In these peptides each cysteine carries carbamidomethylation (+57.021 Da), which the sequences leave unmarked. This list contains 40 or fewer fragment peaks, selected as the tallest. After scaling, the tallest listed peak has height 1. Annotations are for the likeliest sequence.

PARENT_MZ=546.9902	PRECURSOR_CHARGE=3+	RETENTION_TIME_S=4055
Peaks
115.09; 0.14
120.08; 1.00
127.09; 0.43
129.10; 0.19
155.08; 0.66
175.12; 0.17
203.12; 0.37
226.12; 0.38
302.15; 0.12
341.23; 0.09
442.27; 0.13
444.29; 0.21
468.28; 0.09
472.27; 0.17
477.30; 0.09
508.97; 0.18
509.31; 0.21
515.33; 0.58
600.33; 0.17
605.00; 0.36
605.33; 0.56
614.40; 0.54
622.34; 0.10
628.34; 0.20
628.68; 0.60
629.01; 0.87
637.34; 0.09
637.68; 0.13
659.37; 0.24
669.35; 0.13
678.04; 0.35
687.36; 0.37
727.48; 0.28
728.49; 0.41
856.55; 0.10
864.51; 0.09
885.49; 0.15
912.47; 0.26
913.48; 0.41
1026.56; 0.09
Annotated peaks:
y1+ 175.12
y4+ 444.29
y5+ 515.33
y6+ 614.40
y7+ 727.48
b3+ 341.23
b4+ 472.27
b5+ 600.33
b6+ 687.36
b8+ 912.47
b6-H2O+ 669.35
a6+ 659.37
int. PQIVA 509.31
Sequences that fit:
1. RALMQSPQIVAAVVR, 99%
Modifications: none; Chemical formula: C71H127N23O19S; Theoretical neutral mass: 1637.9399 Da; Explained intensity: 29%; Bond coverage: 9 of 14; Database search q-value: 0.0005; Neutral mass: 1637.949 Da; Residues whose order the peaks leave open: R1-L3, P7-Q8, A12-V14

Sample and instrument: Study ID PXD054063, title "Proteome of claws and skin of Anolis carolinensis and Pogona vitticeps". The study's record names Anolis carolinensis and Pogona vitticeps. Experimental condition: material: back skin. Proteolysis: trypsin. Spectra were recorded on Orbitrap Exploris 480 using HCD fragmentation.